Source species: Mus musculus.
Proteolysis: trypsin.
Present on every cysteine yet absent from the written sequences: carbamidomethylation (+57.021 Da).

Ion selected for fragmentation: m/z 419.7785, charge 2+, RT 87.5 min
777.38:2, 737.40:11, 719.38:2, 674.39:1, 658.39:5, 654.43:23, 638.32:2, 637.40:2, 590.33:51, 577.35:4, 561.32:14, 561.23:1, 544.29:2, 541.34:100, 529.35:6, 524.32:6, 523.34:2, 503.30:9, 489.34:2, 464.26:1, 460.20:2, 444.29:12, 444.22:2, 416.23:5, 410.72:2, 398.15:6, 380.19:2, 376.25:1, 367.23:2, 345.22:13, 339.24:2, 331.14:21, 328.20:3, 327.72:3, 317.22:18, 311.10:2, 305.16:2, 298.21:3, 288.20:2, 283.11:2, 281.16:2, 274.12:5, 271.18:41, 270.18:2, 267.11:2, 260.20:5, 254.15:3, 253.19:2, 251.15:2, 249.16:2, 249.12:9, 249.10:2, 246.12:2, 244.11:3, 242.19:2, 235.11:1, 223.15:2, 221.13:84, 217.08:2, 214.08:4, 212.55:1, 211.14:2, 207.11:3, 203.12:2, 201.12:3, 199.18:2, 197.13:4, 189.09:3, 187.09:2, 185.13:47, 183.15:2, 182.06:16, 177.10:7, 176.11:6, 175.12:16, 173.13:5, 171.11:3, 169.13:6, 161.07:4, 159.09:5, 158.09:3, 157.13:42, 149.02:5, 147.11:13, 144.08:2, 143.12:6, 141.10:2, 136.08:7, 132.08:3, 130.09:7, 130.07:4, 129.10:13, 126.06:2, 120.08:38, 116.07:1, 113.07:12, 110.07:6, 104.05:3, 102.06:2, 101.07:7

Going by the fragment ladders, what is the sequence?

Taking the precursor at m/z 419.7785 with its charge of 2+, we get a neutral mass of 837.542 Da.

y ions, from the C-terminus, starting at water plus a proton (19.018):
y1 175.12: +156.10 = R
y2 288.20: +113.08 = L/I
y3 345.22: +57.02 = G
y4 444.29: +99.07 = V
y5 541.34: +97.05 = P
y6 654.43: +113.09 = L/I
From the last y ion to the whole peptide (MH+): 184.12 = a gap, perhaps A + L/I

Reading the b ions from the N-terminus, with a proton (1.007) as the start:
b2 185.13: +184.12 = a gap, perhaps A + L/I
b3 298.21: +113.08 = L/I

Result: <gap 184.12>LPVGLR, incomplete where a mass is shown. Mass does not tell L from I, so L stands for either.

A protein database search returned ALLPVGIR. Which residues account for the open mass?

184.12 = AL (calculated 184.121)
Total: 837.544 Da calculated, 837.542 Da from the precursor.

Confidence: confident
Identified fragments:
a2 157.13
y1-NH3 158.09
y1 175.12
b2 185.13
int PVG 254.15
int VGI 270.18
y5^2+ 271.18
y2 288.20
b3 298.21
y6^2+ 327.72
y3-NH3 328.20
y3 345.22
int LPVG 367.23
y4 444.29
y5-NH3 524.32
y5 541.34
y6-NH3 637.40
y6 654.43